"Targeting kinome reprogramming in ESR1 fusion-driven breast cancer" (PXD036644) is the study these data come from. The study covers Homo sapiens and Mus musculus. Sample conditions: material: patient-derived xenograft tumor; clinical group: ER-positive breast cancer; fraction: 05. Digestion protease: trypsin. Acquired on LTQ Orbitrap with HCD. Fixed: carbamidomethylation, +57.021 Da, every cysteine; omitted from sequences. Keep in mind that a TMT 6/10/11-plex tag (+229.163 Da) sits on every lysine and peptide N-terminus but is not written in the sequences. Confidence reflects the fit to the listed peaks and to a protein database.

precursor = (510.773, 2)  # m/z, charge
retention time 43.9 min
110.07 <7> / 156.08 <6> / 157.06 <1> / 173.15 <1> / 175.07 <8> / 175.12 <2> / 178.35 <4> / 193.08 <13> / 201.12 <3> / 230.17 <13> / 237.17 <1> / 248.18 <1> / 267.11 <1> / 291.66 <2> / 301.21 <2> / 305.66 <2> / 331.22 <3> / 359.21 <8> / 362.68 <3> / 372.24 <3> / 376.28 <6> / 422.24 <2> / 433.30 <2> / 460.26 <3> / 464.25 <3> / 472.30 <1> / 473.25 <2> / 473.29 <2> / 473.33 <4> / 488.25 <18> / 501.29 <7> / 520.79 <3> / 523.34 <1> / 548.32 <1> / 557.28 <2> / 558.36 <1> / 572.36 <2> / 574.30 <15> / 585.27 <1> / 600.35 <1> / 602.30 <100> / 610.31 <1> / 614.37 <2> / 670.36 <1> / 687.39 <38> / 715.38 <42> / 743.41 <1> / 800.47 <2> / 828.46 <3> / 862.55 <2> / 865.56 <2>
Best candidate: EENLLSS - tentative; else EENLISS - doubtful; else EENILSS - doubtful
These differ only by I and L, which have the same mass.
Peaks accounted for for the leading candidate: 175.07 y2-H2O+; 193.08 y2+; 201.12 int. LS; 230.17 intact tag; 331.22 a1+; 359.21 b1+; 460.26 a2+; 488.25 b2+; 574.30 a3+; 585.27 b3-NH3+; 602.30 b3+; 687.39 a4+; 715.38 b4+; 800.47 a5+; 828.46 b5+